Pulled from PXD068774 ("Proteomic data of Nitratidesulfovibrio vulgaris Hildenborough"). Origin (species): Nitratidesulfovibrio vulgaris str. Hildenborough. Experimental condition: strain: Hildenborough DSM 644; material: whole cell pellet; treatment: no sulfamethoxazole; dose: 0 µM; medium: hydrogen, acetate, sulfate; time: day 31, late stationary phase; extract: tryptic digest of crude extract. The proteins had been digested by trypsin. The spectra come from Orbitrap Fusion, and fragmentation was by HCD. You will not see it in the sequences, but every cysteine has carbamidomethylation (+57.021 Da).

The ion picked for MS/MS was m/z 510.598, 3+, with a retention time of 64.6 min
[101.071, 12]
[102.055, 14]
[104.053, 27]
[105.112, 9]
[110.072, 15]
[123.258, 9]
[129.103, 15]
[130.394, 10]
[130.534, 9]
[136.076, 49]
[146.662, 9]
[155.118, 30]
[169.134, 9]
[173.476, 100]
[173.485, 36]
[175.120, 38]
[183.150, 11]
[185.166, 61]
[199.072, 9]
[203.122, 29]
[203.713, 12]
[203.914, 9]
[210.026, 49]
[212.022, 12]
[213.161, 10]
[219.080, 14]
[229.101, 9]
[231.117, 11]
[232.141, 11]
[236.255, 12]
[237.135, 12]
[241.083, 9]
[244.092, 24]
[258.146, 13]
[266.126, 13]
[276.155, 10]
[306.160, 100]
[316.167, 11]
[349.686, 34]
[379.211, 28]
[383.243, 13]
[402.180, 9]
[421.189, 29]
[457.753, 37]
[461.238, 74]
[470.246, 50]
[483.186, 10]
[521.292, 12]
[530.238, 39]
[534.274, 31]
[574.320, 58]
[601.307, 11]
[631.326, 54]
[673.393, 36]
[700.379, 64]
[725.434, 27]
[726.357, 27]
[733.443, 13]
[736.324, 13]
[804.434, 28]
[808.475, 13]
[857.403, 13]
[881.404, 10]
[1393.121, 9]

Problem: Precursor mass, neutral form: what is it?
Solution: Evaluating 3 × (m/z − 1.00728) gives 1528.772 Da.

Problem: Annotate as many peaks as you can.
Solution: 101.071 (Imm-Q) | 102.055 (Imm-E) | 104.053 (Imm-M) | 110.072 (Imm-H) | 129.103 (y1-H2O) | 136.076 (Imm-Y) | 258.146 (y2-H2O) | 276.155 (y2) | 402.180 (b3) | 461.238 (y4) | 530.238 (b4) | 574.320 (y5) | 673.393 (y6) | 726.357 (b6) | 804.434 (y7) | 857.403 (b7)

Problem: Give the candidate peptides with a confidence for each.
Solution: TYHQPVMVIGQEK
Probability correct: 99%

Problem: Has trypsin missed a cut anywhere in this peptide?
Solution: No missed sites.

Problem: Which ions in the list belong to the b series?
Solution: b3, b4, b6 and b7.

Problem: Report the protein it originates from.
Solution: Acetyl-coenzyme A carboxylase carboxyl transferase subunits beta/alpha (DVU_2225, Q729X2), residues 130 to 142.